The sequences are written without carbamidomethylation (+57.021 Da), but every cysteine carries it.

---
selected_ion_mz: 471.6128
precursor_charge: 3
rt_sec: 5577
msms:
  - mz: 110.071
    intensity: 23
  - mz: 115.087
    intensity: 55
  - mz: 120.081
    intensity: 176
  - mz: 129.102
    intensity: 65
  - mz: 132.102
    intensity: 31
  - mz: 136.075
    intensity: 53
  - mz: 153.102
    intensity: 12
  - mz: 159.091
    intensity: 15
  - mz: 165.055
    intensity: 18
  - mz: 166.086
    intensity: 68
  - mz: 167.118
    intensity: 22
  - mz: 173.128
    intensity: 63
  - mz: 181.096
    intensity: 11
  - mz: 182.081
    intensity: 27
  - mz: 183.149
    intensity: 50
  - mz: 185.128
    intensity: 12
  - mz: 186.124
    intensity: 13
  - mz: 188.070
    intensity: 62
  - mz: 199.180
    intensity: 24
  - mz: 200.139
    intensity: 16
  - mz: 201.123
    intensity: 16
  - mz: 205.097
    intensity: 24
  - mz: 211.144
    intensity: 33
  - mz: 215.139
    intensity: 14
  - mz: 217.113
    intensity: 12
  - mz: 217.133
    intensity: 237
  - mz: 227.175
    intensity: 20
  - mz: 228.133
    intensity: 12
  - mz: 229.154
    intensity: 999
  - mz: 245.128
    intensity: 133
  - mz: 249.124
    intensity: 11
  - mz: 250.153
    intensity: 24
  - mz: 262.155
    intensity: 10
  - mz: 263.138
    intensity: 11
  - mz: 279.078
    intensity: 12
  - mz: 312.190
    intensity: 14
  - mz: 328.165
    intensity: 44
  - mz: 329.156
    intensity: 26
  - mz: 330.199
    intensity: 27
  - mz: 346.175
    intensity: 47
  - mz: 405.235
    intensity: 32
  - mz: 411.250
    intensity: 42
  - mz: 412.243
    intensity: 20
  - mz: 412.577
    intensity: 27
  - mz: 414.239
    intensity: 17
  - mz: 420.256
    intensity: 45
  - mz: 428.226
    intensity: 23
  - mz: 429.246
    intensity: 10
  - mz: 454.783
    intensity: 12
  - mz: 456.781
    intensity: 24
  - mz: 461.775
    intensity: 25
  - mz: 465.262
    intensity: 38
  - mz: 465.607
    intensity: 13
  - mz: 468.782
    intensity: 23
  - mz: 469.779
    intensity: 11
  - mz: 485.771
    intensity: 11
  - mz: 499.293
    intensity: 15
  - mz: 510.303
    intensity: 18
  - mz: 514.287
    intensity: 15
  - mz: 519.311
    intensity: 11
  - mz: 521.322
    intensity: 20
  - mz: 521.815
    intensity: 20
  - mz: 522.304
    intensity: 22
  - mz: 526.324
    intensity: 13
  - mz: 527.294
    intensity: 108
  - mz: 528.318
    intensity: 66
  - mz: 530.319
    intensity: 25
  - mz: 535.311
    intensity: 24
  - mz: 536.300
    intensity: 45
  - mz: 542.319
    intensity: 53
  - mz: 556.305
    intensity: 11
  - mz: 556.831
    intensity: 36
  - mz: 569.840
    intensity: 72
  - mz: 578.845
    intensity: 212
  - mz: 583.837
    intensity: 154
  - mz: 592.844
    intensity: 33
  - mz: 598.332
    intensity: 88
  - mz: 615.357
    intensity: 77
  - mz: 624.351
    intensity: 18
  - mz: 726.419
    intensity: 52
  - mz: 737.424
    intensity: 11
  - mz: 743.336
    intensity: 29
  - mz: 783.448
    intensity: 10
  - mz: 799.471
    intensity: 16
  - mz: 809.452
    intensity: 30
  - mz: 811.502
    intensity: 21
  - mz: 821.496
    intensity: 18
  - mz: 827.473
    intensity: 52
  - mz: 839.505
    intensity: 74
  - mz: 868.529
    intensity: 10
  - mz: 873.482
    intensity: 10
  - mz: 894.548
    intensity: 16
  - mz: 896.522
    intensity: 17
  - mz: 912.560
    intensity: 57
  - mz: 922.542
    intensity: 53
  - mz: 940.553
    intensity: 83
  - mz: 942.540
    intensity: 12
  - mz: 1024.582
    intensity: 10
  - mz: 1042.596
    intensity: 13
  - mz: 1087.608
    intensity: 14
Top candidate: DGRVVAKLPFTPL (near certain)
Formula: C66H109N17O17 | Theoretical neutral mass: 1411.8187 Da | Precursor mass error: -1.5 ppm | Intensity explained: 54% | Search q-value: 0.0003 | Protein: Calcium load-activated calcium channel (TMCO1, Q9UM00) | Residues: 161-173 | Taxon: Homo sapiens | Residues whose order the peaks leave open: D1-R3
Ion assignments:
229.154: y2
217.133: internal PF-CO
120.081: F immonium
583.837: b11-H2O^2
245.128: internal PF
527.294: b5
598.332: b6
839.505: b8
542.319: b10^2
726.419: b7
346.175: internal PFT
420.256: b8^2
328.165: internal PFT-H2O
411.250: b8-H2O^2
211.144: y2-H2O
592.844: b11^2
132.102: y1
330.199: y3
329.156: b3
428.226: b4
468.782: b9^2
821.496: b8-H2O
200.139: internal AK
312.190: y3-H2O
465.607: precursor-H2O^3
249.124: internal FT
556.305: y5-H2O
868.529: y8-H2O

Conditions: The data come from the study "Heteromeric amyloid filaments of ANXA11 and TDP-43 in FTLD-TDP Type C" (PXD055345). The sample comes from Homo sapiens. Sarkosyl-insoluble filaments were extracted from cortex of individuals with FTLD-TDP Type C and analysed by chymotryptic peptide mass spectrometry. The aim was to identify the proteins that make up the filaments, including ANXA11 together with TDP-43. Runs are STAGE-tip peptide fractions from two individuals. Recorded for this sample: material: prefrontal cortex, sarkosyl-insoluble filament extract; clinical group: FTLD-TDP type C; extract: sarkosyl-insoluble, chymotrypsin digest; fraction: 2. Digestion: chymotrypsin. The fragmentation method was HCD, and the measurements were made on Q Exactive Plus.